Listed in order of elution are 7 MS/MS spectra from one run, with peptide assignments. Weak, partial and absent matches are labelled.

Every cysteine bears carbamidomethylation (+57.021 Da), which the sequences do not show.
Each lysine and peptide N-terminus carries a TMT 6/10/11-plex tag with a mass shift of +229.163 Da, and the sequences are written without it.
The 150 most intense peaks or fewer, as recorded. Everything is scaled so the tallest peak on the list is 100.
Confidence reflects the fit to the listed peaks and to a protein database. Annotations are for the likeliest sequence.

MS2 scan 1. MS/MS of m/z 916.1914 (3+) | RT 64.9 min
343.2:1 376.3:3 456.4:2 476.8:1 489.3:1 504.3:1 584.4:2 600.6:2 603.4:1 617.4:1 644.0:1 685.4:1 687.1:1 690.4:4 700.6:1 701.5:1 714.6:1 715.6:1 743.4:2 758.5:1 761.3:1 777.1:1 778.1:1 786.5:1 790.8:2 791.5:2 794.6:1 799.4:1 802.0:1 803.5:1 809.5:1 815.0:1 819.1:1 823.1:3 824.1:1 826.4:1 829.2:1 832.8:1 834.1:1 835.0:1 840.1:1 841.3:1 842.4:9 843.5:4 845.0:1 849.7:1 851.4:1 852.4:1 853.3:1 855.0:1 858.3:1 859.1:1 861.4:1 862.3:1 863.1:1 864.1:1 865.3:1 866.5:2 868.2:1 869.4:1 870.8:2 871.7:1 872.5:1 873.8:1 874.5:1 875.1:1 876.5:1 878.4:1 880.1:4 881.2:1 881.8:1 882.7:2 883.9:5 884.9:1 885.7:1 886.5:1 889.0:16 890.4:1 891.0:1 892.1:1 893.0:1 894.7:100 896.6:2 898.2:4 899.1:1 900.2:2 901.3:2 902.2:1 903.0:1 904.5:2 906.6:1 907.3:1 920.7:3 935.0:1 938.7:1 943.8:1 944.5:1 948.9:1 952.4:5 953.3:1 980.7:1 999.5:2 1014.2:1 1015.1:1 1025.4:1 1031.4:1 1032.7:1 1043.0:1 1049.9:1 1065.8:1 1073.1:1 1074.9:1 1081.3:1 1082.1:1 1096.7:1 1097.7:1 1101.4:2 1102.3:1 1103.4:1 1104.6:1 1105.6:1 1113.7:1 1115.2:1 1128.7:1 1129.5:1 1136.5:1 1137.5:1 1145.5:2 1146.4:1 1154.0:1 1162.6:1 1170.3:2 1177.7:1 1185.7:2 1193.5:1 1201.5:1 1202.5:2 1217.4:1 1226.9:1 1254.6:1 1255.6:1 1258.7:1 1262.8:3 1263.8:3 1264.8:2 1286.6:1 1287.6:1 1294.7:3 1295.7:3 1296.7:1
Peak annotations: 376.3 y(1) +K | 842.4 y(5) | 823.1 y(10) 2+ | 866.5 y(11) 2+ +S | 1202.5 y(17) 2+ | 1101.4 b(8) | 952.4 b(13) 2+ | 843.5 y(5) 13C | 1102.3 b(8) 13C
Assignment: LLQTTNNSPM[+15.9949]NSKPQQIK with an M+1 precursor (prob. 70%) / LLQTTNNSP[+15.9949]MNSKPQQIK with an M+1 precursor (prob. 20%)
Positional isomers that this scan does not fully resolve.

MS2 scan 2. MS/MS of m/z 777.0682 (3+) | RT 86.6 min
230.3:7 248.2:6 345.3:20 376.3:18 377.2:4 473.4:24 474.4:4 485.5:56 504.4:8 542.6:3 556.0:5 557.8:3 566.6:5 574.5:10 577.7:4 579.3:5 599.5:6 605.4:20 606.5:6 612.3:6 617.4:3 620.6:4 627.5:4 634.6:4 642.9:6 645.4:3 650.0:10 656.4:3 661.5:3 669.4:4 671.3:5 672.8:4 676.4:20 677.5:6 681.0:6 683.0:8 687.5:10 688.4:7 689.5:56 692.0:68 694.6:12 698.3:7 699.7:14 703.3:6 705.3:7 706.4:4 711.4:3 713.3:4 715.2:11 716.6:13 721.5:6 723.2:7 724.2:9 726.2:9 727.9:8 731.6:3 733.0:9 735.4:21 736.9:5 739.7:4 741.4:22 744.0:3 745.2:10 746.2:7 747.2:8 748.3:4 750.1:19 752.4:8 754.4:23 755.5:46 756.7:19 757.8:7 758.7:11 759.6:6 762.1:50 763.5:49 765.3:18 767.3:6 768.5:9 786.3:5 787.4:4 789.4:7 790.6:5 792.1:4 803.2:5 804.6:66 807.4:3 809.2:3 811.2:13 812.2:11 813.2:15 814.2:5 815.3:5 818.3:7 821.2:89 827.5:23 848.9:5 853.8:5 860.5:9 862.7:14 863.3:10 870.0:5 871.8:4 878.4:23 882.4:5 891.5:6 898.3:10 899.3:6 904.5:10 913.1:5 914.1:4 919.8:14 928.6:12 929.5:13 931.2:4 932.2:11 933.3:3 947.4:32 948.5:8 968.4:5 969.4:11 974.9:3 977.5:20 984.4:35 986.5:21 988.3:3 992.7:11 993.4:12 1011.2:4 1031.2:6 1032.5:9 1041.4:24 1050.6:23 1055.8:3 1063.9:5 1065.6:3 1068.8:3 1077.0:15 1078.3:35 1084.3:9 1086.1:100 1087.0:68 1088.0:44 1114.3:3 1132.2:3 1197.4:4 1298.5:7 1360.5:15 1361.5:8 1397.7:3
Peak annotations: none
Assignment: no peptide assigned

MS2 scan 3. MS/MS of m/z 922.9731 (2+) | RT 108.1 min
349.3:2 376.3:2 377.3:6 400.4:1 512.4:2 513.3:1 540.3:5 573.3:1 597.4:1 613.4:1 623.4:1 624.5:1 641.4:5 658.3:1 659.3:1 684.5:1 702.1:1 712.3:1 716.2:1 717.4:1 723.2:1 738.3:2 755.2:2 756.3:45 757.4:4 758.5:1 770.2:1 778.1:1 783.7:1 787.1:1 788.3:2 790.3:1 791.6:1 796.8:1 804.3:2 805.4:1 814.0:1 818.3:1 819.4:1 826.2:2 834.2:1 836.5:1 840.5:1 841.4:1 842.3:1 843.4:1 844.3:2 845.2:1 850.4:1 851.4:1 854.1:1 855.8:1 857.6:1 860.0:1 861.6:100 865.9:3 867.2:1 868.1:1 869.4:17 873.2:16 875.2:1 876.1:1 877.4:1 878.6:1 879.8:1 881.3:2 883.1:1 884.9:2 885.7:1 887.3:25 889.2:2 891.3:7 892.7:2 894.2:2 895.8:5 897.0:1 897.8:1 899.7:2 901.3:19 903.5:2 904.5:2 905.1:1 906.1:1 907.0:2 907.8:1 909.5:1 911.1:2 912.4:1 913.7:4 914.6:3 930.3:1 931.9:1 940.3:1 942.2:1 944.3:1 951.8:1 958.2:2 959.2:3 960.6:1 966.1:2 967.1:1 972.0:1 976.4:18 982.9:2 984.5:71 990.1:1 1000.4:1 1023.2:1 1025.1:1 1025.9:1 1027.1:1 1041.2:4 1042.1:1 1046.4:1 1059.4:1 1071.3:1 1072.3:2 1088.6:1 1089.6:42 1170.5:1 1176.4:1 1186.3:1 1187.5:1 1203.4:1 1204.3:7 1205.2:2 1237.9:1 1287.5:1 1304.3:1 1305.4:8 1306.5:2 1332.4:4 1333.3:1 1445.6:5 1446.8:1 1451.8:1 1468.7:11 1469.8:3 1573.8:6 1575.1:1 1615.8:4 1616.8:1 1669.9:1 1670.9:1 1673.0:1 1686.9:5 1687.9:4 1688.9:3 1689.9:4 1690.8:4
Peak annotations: 804.3 y(6) | 861.6 y(7) +G | 976.4 y(8) +N[+0.9840] | 1089.6 y(9) +L | 1305.4 y(11) +TD | 1468.7 y(12) +Y | 377.3 b(1) +F | 540.3 b(2) +Y | 756.3 b(4) +TD | 869.4 b(5) +L | 984.5 b(6) +N[+0.9840] | 1332.4 b(9) +GYQ | 1445.6 b(10) +I | 1573.8 b(11) +Q | 844.3 y(7)-NH3 | 349.3 a(1) | 512.4 a(2) | 757.4 b(4) 13C | 805.4 y(6) 13C | 845.2 y(7)-NH3 13C | 1306.5 y(11) 13C | 1333.3 b(9) 13C | 1446.8 b(10) 13C | 1469.8 y(12) 13C
Assignment: FYTDLN[+0.9840]GYQIQPR (prob. 99%)
Cleavages seen: 9 of 12

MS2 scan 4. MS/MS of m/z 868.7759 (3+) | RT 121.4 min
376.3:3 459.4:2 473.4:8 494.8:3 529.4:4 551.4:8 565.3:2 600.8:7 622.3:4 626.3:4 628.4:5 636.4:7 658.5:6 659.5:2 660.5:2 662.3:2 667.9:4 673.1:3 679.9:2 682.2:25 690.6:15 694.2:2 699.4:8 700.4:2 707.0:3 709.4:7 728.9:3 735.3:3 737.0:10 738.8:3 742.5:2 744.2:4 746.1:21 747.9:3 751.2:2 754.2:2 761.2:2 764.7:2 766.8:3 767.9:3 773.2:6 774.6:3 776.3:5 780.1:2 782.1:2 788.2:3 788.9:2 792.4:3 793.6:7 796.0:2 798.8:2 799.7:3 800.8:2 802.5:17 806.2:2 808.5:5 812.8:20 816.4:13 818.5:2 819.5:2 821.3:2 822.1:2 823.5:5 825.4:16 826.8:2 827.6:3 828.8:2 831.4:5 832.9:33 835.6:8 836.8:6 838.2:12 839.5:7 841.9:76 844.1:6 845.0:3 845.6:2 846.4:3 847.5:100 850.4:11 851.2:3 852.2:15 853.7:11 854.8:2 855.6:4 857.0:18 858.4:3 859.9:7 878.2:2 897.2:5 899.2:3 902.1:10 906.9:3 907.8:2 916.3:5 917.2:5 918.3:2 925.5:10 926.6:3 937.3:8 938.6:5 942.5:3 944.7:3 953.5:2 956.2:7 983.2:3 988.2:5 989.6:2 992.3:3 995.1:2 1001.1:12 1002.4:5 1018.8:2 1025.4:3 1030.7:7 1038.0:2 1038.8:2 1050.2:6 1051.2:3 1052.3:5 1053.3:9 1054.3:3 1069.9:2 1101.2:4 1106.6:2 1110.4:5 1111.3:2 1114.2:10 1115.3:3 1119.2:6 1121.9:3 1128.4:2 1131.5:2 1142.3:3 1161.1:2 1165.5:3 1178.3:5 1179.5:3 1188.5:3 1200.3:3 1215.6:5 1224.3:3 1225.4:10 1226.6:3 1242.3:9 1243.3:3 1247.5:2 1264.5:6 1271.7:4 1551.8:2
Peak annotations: 773.2 y(5) | 902.1 y(6) +E | 1001.1 y(7) +V | 1114.2 y(8) +I | 1242.3 y(9) +Q | 690.6 y(10) 2+ +H | 699.4 b(5) | 925.5 b(7) +LL | 1053.3 b(8) +Q | 1110.4 b(9) +G | 1225.4 b(10) +N[+0.9840] | 746.1 b(12) 2+ +HQ | 802.5 b(13) 2+ +I | 852.2 b(14) 2+ +V | 682.2 b(11) 2+ or b(5)-NH3 | 700.4 b(5) 13C | 926.6 b(7) 13C | 1054.3 b(8) 13C | 1111.3 b(9) 13C | 1115.3 y(8) 13C | 1243.3 y(9) 13C
Assignment: LGEVALLQGN[+0.9840]HQIVEM[+15.9949]CYQR (prob. 90%) / LGEVALLQGNHQ[+0.9840]IVEM[+15.9949]CYQR (prob. 5%)
Positional isomers that this scan does not fully resolve.
Cleavages seen: 10 of 19

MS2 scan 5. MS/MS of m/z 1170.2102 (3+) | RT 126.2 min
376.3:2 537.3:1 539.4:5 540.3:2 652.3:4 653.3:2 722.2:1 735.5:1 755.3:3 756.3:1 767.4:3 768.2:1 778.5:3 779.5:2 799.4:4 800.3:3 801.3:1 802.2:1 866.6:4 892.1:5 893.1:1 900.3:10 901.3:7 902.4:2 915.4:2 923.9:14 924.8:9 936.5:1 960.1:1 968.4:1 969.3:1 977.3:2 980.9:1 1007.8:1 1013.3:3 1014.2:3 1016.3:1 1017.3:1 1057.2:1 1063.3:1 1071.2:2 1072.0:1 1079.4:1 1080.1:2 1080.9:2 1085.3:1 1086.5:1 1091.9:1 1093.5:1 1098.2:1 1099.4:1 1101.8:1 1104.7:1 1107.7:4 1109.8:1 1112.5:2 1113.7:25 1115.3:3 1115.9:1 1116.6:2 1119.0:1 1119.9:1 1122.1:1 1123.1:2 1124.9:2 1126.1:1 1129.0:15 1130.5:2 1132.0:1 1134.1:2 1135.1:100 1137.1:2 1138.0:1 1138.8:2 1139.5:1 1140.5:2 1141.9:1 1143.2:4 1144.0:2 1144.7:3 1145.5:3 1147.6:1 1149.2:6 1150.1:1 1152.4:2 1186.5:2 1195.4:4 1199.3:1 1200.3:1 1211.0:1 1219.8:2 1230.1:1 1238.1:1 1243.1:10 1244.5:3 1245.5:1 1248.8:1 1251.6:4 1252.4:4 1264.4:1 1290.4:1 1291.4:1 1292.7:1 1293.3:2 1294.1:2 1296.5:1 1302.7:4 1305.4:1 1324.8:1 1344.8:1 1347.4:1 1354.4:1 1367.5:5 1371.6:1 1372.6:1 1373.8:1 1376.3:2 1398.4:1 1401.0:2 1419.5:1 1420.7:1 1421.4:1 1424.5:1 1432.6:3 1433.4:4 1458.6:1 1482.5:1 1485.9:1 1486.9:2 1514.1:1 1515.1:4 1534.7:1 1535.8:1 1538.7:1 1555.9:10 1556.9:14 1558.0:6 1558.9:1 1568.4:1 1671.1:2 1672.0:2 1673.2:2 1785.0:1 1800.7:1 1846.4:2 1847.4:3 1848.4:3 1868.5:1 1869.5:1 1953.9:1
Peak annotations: 539.4 y(2) +YK | 652.3 y(3) +L | 799.4 y(4) +F | 1555.9 y(11) | 778.5 y(11) 2+ | 755.3 b(5) | 915.4 b(6) +C | 900.3 y(5) or y(13) 2+ | 540.3 y(2) 13C | 653.3 y(3) 13C | 756.3 b(5) 13C | 800.3 y(4) 13C
Assignment: LGHM[+15.9949]ACM[+31.9898]VENECEDPSQETITFLYK (prob. 35%)

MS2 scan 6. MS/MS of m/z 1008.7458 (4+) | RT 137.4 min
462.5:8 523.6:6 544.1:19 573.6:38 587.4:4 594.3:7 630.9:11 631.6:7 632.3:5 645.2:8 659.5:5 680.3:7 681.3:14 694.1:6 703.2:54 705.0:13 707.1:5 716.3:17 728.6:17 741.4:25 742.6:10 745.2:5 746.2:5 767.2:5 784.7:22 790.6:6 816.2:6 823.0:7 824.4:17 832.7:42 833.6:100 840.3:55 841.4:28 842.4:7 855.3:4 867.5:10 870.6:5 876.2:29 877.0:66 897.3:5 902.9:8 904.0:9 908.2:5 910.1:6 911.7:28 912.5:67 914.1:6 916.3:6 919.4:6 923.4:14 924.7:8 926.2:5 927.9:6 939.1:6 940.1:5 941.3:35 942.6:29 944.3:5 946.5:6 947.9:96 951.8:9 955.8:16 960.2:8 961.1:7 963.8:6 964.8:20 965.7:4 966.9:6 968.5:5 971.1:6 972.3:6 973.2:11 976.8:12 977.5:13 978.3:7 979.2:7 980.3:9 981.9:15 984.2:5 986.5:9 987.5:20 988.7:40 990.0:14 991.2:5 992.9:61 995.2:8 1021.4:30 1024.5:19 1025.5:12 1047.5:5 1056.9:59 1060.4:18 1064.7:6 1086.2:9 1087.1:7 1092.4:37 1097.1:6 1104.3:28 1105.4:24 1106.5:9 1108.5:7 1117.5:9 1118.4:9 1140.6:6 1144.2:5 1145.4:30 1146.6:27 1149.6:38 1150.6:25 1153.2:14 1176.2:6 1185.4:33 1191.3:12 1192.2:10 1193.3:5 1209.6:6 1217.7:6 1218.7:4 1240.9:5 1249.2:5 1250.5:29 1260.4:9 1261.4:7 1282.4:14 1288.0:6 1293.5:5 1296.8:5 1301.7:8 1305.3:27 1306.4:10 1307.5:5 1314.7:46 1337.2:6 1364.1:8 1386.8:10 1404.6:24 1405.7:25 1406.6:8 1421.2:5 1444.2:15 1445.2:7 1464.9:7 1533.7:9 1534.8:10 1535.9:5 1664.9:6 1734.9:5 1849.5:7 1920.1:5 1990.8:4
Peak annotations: 645.2 y(3) +LKR | 573.6 y(8) 2+ | 716.3 y(11) 2+ +AVD | 912.5 y(15) 2+ | 1021.4 y(17) 2+ +M[+15.9949]A | 1056.9 y(18) 2+ +A | 705.0 y(18) 3+ | 1092.4 y(19) 2+ +A | 1185.4 y(21) 2+ +AD | 1250.5 y(22) 2+ +E | 1314.7 y(23) 2+ +E | 1364.1 y(24) 2+ +V | 1421.2 y(25) 2+ +N | 976.8 y(26) 3+ +S | 594.3 b(3) +CFG | 741.4 b(4) +F | 840.3 b(5) +V | 941.3 b(6) +T | 1104.3 b(7) +Y | 1191.3 b(8) +S | 1305.3 b(9) +N | 1404.6 b(10) +V | 1533.7 b(11) +E | 1990.8 b(16) | 923.4 b(6)-H2O | 1060.4 b(17)-H2O 2+ | 681.3 y(17) 3+ or y(10) 2+ | 784.7 y(12) 2+ or y(21)-H2O 3+ | 833.6 y(13) 2+ or y(22) 3+ | 877.0 y(14) 2+ or y(23) 3+ | 947.9 y(16) 2+ or y(25) 3+ | 841.4 b(5) 13C | 1105.4 b(7) 13C | 1192.2 b(8) 13C | 1306.4 b(9) 13C | 1405.7 b(10) 13C
Assignment: CFGFVTYSNVEEADAAM[+15.9949]AASPHAVDGN[+0.9840]TVELKR (prob. 50%)

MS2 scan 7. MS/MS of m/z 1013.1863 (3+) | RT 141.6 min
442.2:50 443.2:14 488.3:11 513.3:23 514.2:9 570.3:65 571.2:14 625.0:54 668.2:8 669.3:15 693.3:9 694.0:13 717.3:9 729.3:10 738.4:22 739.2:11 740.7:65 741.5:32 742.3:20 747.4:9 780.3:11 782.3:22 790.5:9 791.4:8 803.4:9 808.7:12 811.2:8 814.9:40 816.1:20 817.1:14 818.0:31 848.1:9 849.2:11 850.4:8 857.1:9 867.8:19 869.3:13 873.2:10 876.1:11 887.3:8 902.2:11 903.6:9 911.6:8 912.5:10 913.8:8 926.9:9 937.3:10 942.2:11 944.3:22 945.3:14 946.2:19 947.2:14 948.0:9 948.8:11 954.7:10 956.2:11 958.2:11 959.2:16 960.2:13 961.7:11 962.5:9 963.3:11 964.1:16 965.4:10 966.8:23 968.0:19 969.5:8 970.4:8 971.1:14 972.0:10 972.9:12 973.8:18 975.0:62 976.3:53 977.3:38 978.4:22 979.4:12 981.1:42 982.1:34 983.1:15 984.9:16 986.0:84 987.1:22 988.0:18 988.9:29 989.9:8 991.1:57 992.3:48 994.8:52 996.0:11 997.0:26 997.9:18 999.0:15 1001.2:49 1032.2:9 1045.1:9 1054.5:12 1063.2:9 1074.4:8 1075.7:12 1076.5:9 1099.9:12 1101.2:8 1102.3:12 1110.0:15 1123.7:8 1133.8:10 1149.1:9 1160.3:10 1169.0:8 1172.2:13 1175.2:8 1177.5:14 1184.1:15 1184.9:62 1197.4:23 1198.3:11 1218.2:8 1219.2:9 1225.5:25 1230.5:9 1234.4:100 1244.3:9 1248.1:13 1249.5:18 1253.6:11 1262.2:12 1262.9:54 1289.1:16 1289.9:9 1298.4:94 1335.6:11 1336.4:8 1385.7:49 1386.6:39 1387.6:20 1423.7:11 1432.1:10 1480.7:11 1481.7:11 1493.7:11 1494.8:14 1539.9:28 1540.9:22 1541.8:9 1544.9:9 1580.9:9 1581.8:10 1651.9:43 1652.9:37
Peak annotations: 442.2 y(4) | 513.3 y(5) +A | 570.3 y(6) +G | 669.3 y(7) +V | 1054.5 y(11) | 1385.7 y(14) +PAY | 1184.1 y(25) 2+ | 1249.5 b(11) | 1423.7 b(13) +SS | 1494.8 b(14) +A | 1581.8 b(15) +S | 1184.9 b(23) 2+ | 1234.4 b(24) 2+ +V | 1262.9 b(25) 2+ +G | 1298.4 b(26) 2+ +A | 811.2 b(7)-H2O | 818.0 b(16)-H2O 2+ | 443.2 y(4) 13C | 514.2 y(5) 13C | 571.2 y(6) 13C | 1386.6 y(14) 13C
Assignment: ALGEAASFSN[+0.9840]ASSASAPAYSVQAVGAPGLR (prob. 65%) / ALGEAASFSNASSASAPAYSVQ[+0.9840]AVGAPGLR (prob. 20%)
Positional isomers that this scan does not fully resolve.

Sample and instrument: Sampled organism(s): Homo sapiens. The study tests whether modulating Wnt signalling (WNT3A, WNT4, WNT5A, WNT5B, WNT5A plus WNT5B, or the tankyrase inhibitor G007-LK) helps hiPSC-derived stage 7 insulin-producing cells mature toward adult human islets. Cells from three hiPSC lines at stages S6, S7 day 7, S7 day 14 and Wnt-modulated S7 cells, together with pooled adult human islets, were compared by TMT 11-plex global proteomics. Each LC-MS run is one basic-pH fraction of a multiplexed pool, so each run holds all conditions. Cells and islets lysed, FASP digestion, TMT 11-plex labelling, offline basic pH reversed-phase fractionation into 12 fractions; nanoLC (Accucore C18, 2.5 h gradient) on Orbitrap Fusion with multi-notch SPS-MS3 quantification. Recorded for this sample: run type: fraction series; material: hiPSC-derived pancreatic endocrine cells and adult pancreatic islets (mixed in TMT pool); extract: basic pH reversed-phase peptide fraction. Digestion was done with trypsin. The spectra come from Orbitrap Fusion, and fragmentation was by CID. Fragments were measured at unit resolution, so match them within 0.5 m/z.